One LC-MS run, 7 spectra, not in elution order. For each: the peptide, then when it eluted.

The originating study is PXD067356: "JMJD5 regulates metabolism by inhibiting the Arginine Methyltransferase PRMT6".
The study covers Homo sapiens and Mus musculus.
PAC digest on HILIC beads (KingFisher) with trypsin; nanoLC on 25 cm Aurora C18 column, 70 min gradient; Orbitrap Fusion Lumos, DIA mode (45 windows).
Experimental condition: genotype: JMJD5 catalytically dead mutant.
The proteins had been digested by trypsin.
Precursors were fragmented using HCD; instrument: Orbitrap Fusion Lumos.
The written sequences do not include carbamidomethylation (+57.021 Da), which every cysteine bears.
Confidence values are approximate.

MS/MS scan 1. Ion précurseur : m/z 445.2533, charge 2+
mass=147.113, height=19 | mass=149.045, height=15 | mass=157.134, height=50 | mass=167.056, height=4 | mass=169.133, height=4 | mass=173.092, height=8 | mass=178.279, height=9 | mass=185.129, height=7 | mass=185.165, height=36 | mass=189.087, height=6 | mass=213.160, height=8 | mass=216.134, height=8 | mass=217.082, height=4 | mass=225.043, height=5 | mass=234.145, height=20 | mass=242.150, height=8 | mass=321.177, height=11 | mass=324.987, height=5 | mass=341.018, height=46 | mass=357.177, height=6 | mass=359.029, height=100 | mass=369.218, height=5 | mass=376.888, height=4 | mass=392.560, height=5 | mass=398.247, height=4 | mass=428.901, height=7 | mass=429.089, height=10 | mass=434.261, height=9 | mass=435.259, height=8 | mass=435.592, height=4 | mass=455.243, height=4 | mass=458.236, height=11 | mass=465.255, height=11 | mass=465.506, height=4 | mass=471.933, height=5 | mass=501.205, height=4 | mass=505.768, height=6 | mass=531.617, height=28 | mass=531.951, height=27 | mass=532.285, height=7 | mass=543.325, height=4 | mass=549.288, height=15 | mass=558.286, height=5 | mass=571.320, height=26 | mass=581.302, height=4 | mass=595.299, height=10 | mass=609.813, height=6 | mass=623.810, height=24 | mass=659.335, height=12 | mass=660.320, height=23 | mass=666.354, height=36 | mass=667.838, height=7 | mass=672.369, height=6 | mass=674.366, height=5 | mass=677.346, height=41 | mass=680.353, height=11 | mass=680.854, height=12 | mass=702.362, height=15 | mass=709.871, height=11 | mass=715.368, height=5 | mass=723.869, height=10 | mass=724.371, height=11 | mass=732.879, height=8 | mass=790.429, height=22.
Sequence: VLQDLSSK, high, 99%
Labelled peaks: 147.113 y1+, 185.165 a2+, 213.160 b2+, 216.134 y2-H2O+, 234.145 y2+, 321.177 y3+, 357.177 LQD internal, 434.261 y4+, 549.288 y5+, 659.335 y6-H2O+, 660.320 y6-NH3+, 677.346 y6+, 790.429 y7+
Recorded at 22.0 min

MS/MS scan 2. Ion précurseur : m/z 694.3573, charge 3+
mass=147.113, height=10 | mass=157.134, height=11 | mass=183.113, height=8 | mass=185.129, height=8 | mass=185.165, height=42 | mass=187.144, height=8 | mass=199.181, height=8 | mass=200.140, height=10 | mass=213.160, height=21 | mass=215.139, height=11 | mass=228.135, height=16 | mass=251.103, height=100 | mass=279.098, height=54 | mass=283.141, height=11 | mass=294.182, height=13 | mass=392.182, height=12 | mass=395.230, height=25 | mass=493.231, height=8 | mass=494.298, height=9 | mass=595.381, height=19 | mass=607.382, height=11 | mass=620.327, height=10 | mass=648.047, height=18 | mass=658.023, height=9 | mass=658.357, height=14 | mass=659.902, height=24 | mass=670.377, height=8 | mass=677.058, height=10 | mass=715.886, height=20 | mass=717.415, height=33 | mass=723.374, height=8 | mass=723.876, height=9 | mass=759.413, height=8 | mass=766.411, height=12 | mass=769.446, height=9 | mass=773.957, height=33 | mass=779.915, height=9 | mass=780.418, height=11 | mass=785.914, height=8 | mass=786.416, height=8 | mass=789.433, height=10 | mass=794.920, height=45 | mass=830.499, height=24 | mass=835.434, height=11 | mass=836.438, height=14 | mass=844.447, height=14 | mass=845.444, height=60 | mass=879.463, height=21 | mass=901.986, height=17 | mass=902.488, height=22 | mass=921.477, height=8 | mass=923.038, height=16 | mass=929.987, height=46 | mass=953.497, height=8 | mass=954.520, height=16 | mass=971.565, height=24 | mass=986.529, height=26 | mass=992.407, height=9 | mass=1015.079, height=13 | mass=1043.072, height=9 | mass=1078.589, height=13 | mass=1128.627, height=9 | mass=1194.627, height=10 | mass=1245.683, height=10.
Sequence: DYLTGTGQDSSHLVLVTFK, high, 99%
Labelled peaks: 147.113 y1+, 251.103 a2+, 279.098 b2+, 294.182 y2+, 392.182 b3+, 395.230 y3+, 493.231 b4+, 494.298 y4+, 607.382 y5+, 715.886 y13++, 766.411 y14++, 785.914 y15-H2O++, 786.416 y15-NH3++, 794.920 y15++, 836.438 y16-H2O++, 845.444 y16++, 901.986 y17++, 902.488 y17++ M+1, 1245.683 y11+
Recorded at 44.1 min

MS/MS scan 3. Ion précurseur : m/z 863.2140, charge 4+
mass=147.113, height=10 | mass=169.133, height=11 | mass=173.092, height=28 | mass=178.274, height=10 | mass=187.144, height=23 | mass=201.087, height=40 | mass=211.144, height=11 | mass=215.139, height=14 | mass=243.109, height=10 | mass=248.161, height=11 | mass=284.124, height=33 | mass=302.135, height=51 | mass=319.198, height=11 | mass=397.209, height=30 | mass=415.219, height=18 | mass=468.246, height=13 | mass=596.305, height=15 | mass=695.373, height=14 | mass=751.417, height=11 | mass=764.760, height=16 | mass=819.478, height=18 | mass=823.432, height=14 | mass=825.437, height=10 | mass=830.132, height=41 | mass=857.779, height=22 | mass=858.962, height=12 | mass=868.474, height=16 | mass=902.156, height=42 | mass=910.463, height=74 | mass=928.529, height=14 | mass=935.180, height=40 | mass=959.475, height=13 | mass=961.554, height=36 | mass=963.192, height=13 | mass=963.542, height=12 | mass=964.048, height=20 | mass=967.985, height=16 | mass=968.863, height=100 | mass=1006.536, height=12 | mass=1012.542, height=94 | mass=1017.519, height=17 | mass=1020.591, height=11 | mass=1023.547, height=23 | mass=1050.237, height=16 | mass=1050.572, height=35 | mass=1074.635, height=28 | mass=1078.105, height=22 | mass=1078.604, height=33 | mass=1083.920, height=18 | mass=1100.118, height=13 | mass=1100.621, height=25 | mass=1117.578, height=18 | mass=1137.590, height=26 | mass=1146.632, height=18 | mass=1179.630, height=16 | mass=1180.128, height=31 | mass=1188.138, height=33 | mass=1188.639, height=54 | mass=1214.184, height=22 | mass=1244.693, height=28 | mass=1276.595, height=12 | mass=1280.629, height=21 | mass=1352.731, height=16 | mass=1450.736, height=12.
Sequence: AETLMTVTDPVHDIAFAPNLGRSFHILAIATK, high, 99%
Labelled peaks: 147.113 y1+, 173.092 a2+, 187.144 TL-CO internal, 201.087 b2+, 215.139 TL internal, 248.161 y2+, 284.124 b3-H2O+, 302.135 b3+, 319.198 y3+, 397.209 b4-H2O+, 415.219 b4+, 764.760 y21+++, 819.478 y15++, 830.132 y23+++, 858.962 parent-NH3++++, 868.474 y24+++, 902.156 y25+++, 928.529 y17++, 935.180 y26+++, 964.048 y18++, 968.863 y27+++, 1012.542 y28+++, 1020.591 y19++, 1050.237 y29+++, 1050.572 y29+++ M+1, 1078.105 y20++, 1078.604 y20++ M+1, 1083.920 y30+++, 1146.632 y21++, 1244.693 y23++, 1352.731 y25++
Recorded at 53.2 min

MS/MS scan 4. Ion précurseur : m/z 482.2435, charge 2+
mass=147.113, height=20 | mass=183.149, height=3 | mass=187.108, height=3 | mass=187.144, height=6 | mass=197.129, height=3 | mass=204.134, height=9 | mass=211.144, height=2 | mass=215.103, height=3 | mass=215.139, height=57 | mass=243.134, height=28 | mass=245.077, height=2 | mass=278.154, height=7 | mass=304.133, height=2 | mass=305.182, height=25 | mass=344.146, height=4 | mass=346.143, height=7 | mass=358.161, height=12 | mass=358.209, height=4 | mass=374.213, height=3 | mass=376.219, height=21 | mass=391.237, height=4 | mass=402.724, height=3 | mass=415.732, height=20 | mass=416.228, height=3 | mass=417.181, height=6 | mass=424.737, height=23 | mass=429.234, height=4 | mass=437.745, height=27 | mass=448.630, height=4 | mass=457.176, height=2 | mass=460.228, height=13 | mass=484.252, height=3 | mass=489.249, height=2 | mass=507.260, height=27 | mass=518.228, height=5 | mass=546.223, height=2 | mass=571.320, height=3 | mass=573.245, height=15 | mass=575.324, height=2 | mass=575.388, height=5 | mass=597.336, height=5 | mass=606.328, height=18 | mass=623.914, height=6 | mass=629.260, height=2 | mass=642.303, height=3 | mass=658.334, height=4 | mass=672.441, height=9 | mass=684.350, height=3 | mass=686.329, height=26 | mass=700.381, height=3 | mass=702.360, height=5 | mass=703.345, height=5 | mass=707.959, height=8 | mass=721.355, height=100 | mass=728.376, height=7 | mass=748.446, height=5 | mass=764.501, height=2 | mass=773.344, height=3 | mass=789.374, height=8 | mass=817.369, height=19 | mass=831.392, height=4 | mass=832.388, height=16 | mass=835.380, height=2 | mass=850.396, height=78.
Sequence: IEDVMATGK, high, 99%
Labelled peaks: 147.113 y1+, 187.108 y2-NH3+, 204.134 y2+, 215.103 DV internal, 215.139 a2+, 243.134 b2+, 245.077 ED internal, 304.133 MAT internal, 305.182 y3+, 344.146 EDV internal, 346.143 DVM internal, 358.161 b3+, 358.209 y4-H2O+, 376.219 y4+, 417.181 DVMA internal, 489.249 y5-H2O+, 507.260 y5+, 606.328 y6+, 703.345 y7-H2O+, 721.355 y7+, 817.369 b8+, 832.388 y8-H2O+, 850.396 y8+
Recorded at 23.9 min

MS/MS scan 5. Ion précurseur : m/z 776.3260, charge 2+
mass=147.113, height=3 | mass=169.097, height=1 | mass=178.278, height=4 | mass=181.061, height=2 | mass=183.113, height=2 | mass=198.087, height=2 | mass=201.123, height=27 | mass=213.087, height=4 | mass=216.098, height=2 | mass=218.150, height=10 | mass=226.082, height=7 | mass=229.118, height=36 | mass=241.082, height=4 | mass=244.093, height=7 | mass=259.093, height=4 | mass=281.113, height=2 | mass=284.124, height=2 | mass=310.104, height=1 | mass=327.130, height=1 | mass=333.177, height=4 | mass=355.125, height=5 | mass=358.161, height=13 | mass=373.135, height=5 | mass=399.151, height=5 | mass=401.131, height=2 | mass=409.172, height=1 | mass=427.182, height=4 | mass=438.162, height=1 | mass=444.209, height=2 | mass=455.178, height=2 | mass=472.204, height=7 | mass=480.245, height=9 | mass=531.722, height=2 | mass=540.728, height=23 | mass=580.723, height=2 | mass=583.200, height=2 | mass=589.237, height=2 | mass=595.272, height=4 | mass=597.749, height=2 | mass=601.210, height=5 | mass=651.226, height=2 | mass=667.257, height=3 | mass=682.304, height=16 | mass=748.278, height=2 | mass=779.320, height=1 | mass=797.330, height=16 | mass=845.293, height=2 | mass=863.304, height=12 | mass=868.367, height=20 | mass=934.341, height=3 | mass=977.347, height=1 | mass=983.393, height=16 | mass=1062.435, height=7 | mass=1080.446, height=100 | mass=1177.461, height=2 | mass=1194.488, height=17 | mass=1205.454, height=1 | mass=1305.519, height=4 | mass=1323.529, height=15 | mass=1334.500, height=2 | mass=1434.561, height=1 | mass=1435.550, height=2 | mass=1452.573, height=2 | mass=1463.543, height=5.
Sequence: VEENPDADSDFDAK, high, 99%
Labelled peaks: 147.113 y1+, 201.123 a2+, 213.087 PD internal, 216.098 EN-CO internal, 218.150 y2+, 226.082 EN-H2O internal, 229.118 b2+, 241.082 EE-H2O internal, 244.093 EN internal, 259.093 EE internal, 284.124 PDA internal, 327.130 NPD internal, 333.177 y3+, 355.125 EEN-H2O internal, 358.161 b3+, 373.135 EEN internal, 399.151 PDAD internal, 444.209 a4+, 455.178 b4-NH3+, 472.204 b4+, 480.245 y4+, 531.722 y10-H2O++, 540.728 y10++, 589.237 y11-NH3++, 595.272 y5+, 597.749 y11++, 601.210 PDADSD internal, 667.257 b6-NH3+, 682.304 y6+, 779.320 y7-H2O+, 797.330 y7+, 868.367 y8+, 983.393 y9+, 1062.435 y10-H2O+, 1080.446 y10+, 1177.461 y11-NH3+, 1194.488 y11+, 1305.519 y12-H2O+, 1323.529 y12+, 1334.500 b12+, 1434.561 y13-H2O+, 1435.550 y13-NH3+, 1452.573 y13+
Recorded at 24.3 min

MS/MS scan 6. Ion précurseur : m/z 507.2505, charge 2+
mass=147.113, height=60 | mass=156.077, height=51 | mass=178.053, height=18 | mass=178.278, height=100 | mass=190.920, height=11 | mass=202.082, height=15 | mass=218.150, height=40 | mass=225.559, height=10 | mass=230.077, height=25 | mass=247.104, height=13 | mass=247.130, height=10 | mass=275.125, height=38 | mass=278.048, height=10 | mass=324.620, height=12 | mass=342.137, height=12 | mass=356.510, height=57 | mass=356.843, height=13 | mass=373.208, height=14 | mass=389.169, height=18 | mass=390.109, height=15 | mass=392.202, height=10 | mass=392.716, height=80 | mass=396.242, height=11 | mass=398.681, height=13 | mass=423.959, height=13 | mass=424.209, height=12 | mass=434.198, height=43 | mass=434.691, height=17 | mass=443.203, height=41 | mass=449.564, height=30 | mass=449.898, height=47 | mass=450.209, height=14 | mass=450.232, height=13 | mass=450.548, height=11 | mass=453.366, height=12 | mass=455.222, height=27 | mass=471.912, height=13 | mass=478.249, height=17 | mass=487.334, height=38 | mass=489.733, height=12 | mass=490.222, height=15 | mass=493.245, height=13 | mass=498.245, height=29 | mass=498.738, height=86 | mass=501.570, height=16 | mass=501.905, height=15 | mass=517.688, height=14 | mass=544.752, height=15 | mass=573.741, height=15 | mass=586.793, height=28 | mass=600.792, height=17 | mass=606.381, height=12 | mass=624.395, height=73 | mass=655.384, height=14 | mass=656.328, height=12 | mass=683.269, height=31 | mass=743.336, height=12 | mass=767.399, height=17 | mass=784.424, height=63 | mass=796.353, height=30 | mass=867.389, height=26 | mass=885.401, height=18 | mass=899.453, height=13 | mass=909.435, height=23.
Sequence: NDCHRIAK, high, 99%
Labelled peaks: 147.113 y1+, 202.082 a2+, 218.150 y2+, 230.077 b2+, 342.137 b5++, 390.109 b3+, 392.716 y6++, 398.681 b6++, 434.198 b7++, 450.232 y7++, 487.334 y4+, 498.245 parent-H2O++, 498.738 parent-NH3++, 624.395 y5+, 683.269 b5+, 767.399 y6-NH3+, 784.424 y6+, 796.353 b6+, 867.389 b7+, 899.453 y7+
Recorded at 5.1 min

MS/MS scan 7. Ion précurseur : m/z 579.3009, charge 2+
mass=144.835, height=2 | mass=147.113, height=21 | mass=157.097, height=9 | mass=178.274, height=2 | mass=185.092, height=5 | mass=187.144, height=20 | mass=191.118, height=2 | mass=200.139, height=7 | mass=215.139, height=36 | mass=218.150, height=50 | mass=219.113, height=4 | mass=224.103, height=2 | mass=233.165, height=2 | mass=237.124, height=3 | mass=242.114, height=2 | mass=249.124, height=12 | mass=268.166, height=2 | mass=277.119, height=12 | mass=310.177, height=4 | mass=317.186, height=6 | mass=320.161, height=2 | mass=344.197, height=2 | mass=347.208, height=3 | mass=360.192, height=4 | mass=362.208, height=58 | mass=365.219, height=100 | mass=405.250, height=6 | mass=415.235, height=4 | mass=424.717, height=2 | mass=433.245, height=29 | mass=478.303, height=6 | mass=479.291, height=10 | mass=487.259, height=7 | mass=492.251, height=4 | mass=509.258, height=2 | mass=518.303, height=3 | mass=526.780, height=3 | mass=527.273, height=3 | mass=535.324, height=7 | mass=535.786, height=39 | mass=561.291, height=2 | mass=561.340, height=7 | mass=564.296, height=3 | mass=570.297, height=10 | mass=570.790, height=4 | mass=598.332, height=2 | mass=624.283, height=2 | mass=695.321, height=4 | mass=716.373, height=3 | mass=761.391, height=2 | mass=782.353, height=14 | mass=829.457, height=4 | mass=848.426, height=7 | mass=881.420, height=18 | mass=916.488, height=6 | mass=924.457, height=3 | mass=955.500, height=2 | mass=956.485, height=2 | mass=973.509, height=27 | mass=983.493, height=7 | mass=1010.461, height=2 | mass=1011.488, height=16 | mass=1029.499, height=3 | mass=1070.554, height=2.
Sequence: SPGSLRYSYK, high, 99%
Labelled peaks: 147.113 y1+, 157.097 a2+, 185.092 b2+, 224.103 b3-H2O+, 242.114 b3+, 310.177 y2+, 415.235 y6++, 424.717 b8++, 487.259 y8++, 526.780 y9-H2O++, 527.273 y9-NH3++, 535.786 y9++, 570.297 parent-H2O++, 570.790 parent-NH3++, 598.332 b6+, 716.373 y5+, 761.391 b7+, 829.457 y6+, 848.426 b8+, 916.488 y7+, 955.500 y8-H2O+, 956.485 y8-NH3+, 973.509 y8+, 983.493 a9+, 1011.488 b9+, 1070.554 y9+
Probably mixed in: FEVSADSSTSK (2+), giving 277.119 b2+, 509.258 y5+, 624.283 y6+, 695.321 y7+, 782.353 y8+, 881.420 y9+, 1010.461 y10+
Recorded at 22.2 min